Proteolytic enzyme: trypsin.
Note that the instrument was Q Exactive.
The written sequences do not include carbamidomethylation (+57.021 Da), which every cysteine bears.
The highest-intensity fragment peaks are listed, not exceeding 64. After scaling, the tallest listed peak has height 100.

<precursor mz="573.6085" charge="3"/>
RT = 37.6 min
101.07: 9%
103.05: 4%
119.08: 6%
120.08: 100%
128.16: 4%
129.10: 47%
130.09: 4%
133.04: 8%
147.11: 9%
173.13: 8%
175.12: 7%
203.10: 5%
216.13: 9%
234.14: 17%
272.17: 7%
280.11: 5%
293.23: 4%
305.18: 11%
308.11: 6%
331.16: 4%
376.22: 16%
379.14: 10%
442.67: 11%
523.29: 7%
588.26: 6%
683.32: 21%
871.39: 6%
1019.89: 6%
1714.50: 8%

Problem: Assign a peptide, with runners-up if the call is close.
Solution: LSKDEQFSTCFAASK
Confidence: high

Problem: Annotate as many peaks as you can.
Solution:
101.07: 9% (imm(Q))
103.05: 4% (n/a)
119.08: 6% (n/a)
120.08: 100% (imm(F))
128.16: 4% (n/a)
129.10: 47% (y1-H2O)
130.09: 4% (y1-NH3)
133.04: 8% (imm(C(cam)))
147.11: 9% (y1)
173.13: 8% (a2)
175.12: 7% (n/a)
203.10: 5% (n/a)
216.13: 9% (y2-H2O)
234.14: 17% (y2)
272.17: 7% (n/a)
280.11: 5% (internal-CF-CO)
293.23: 4% (n/a)
305.18: 11% (y3)
308.11: 6% (internal-CF)
331.16: 4% (internal-SKD)
376.22: 16% (y4)
379.14: 10% (internal-CFA)
442.67: 11% (n/a)
523.29: 7% (y5)
588.26: 6% (n/a)
683.32: 21% (y6)
871.39: 6% (y8)
1019.89: 6% (n/a)
1714.50: 8% (n/a)

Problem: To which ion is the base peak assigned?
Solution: The signal at m/z 120.08 is annotated imm(F): the immonium ion of phenylalanine.

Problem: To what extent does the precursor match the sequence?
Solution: Calculated m/z 573.6067 implies an error of +3.2 ppm.

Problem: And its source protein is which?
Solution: Methyl-accepting transducer domain-containing protein (HMPREF9195_01972, A0AA87NPC6, Treponema medium), residues 97 to 111.